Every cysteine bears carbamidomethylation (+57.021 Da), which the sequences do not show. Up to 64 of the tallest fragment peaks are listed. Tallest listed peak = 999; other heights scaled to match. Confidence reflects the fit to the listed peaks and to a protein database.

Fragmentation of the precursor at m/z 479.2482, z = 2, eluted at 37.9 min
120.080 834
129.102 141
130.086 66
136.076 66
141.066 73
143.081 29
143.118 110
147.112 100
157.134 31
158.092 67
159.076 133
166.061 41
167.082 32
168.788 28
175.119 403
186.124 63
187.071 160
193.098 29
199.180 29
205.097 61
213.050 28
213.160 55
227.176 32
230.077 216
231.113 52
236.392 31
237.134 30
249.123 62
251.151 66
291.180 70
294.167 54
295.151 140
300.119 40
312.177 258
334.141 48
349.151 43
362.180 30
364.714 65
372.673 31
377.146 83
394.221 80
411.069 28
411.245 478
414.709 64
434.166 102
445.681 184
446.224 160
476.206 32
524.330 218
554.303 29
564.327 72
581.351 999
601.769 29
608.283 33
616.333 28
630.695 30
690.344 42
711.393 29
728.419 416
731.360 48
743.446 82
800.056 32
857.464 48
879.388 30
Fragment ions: {"y1": 175.119, "y2": 312.177, "y3": 411.245, "y4": 524.330, "y5": 581.351, "y5^2+": 291.180, "y6": 728.419, "y6^2+": 364.714, "y7": 857.464, "b2": 230.077, "b3": 377.146, "b4": 434.166, "y1-NH3": 158.092, "y2-H2O": 294.167, "y2-NH3": 295.151, "y3-NH3": 394.221, "y5-NH3": 564.327, "y6-NH3": 711.393, "a3": 349.151, "internal FG": 205.097, "internal IV": 213.160, "internal VH": 237.134, "internal EFG": 334.141, "immonium F": 120.080}
Interpretation: [Carbamyl]-GEFGIVHR, firm, 99%
Error: -1.0 ppm | Matched intensity: 67% | Protein: Titin (TTN, Q8WZ42) | Organism: Homo sapiens

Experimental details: The sample originates from Homo sapiens. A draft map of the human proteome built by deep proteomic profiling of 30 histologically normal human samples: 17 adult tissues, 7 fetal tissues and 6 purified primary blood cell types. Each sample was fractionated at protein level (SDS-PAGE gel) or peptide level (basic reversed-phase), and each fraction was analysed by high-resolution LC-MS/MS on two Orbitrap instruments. Recorded for this sample: clinical group: histologically normal; time: adult; material: esophagus; extract: basic reversed-phase peptide fractionation; method: basic reversed-phase fractionation, LTQ Orbitrap Elite; fraction: 13. The peptides result from digestion with trypsin. Ion dissociation was performed by HCD.